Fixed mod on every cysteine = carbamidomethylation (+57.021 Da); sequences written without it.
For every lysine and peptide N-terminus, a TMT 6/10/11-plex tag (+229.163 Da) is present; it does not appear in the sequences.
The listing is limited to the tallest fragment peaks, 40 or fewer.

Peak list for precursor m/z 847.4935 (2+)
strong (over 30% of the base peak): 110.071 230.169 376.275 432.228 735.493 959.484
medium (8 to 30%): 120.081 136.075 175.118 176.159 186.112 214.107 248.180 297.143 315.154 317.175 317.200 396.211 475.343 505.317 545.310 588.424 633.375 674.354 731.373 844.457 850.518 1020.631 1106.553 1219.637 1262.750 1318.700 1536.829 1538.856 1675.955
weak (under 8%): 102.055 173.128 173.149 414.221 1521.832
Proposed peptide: GDFVLLDEVTK
Confidence: weak
Other contenders: GDFVLLDETVK [very weak]
These differ by one swap of neighbours.
Ions assigned under the best match: 376.275 = y1, 1318.700 = b10, 102.055 = immonium E, 120.081 = immonium F, 230.169 = whole tag

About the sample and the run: The sample originates from Nematostella vectensis. Enzyme used for proteolysis: trypsin. Run on Q Exactive.